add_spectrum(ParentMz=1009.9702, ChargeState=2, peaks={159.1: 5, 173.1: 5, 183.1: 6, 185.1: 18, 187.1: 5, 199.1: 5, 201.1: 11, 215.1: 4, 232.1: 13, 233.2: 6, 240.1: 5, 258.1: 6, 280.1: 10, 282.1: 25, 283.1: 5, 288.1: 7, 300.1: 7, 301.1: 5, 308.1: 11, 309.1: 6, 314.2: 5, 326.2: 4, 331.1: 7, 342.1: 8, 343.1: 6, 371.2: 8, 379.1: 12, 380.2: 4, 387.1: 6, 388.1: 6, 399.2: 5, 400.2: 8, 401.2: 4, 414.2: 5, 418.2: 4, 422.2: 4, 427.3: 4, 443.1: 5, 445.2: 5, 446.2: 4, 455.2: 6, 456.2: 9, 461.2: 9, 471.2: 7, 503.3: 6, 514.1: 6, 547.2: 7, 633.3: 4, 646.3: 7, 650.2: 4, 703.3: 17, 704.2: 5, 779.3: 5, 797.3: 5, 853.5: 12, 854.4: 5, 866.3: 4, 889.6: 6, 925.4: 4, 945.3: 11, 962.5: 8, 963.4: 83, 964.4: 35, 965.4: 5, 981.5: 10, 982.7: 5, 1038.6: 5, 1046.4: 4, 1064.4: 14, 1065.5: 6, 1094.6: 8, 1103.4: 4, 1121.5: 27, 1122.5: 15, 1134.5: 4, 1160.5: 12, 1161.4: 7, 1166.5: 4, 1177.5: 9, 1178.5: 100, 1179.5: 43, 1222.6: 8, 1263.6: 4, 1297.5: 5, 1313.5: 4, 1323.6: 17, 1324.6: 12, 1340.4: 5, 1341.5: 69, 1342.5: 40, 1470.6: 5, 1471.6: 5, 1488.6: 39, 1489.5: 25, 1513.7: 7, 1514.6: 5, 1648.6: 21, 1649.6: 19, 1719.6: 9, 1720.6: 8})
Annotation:
* 173.1 = a2
* 183.1 = b2-H2O
* 185.1 = y1
* 201.1 = b2
* 282.1 = b3-H2O
* 300.1 = b3
* 314.2 = y2
* 371.2 = b4
* 443.1 = y3-H2O
* 461.2 = y3
* 503.3 = a5
* 646.3 = y5
* 650.2 = a6
* 703.3 = y6
* 704.2 = y6 isotope
* 866.3 = y7
* 945.3 = y8-H2O
* 963.4 = y8
* 964.4 = y8 isotope
* 1046.4 = y9-H2O
* 1064.4 = y9
* 1065.5 = y9 isotope
* 1103.4 = y10-H2O
* 1121.5 = y10
* 1122.5 = y10 isotope
* 1160.5 = y11-H2O
* 1178.5 = y11
* 1179.5 = y11 isotope
* 1323.6 = y12-H2O
* 1324.6 = y12-H2O isotope
* 1341.5 = y12
* 1342.5 = y12 isotope
* 1470.6 = y13-H2O
* 1471.6 = y13-NH3
* 1488.6 = y13
* 1489.5 = y13 isotope
* 1648.6 = y14
* 1649.6 = y14 isotope
* 1719.6 = y15
* 1720.6 = y15 isotope
Best match: LSVAC[Carbamidomethyl]FYGGTPYGGQFER[Label:13C(6)15N(4)]
Reliability: almost certain, 99%
Calculated monoisotopic mass: 2017.9232 Da
Error: +1.3 ppm
Protein: Nucleolar RNA helicase 2 (DDX21, Q9NR30)
Neutral mass: 2017.926 Da
Residues the ladder does not order: L1-S2, G14-Q15

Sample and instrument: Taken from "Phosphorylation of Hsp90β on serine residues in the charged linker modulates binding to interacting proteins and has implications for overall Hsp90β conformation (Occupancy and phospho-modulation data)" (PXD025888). The sample is from Homo sapiens. Analysis was carried out on Orbitrap Fusion. The fragment scans are low resolution (about ±0.5 m/z).